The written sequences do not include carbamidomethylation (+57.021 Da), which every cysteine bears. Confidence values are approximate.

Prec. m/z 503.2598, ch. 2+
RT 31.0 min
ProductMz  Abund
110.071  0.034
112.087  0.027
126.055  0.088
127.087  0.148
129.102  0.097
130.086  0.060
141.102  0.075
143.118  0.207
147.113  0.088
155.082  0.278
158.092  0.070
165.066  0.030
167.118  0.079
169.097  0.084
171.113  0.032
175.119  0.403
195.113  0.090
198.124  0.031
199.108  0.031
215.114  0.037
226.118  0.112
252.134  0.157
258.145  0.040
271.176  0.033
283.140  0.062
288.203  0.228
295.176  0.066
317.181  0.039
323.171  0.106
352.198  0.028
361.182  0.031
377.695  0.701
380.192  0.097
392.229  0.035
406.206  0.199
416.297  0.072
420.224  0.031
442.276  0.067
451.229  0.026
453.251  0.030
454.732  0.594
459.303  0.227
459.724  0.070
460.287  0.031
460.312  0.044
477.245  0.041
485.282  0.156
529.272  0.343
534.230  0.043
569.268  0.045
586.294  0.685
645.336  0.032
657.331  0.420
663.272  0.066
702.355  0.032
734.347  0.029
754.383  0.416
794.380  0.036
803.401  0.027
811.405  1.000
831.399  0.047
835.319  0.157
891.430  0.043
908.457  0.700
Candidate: PPGPAGPAGER (0.99)
Molecular formula: C43H68N14O14
Precursor error: +1.1 ppm
Explained intensity: 77%
Residues the ladder does not order: P7-A8
Labelled peaks: 175.12 = y1, 361.18 = y3, 529.27 = y5, 586.29 = y6, 657.33 = y7, 754.38 = y8, 377.70 = y8++, 811.41 = y9, 406.21 = y9++, 908.46 = y10, 454.73 = y10++, 195.11 = b2, 252.13 = b3, 420.22 = b5, 477.25 = b6, 645.34 = b8, 702.36 = b9, 831.40 = b10, 158.09 = y1-NH3, 569.27 = y6-NH3, 794.38 = y9-NH3, 891.43 = y10-NH3, 167.12 = a2, 392.23 = a5, 803.40 = a10, 127.09 = int. PG-CO, 141.10 = int. PA-CO, 155.08 = int. PG, 169.10 = int. PA, 226.12 = int. GPA, 283.14 = int. GPAG, 323.17 = int. PGPA, 380.19 = int. PGPAG, 451.23 = int. PAGPAG, 112.09 = imm. R-NH3

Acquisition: Biological source: Homo sapiens. Conditions of this sample: clinical group: histologically normal; time: fetal; material: placenta; extract: basic reversed-phase peptide fractionation; method: basic reversed-phase fractionation, LTQ Orbitrap Elite; fraction: 14. Ions fragmented via HCD.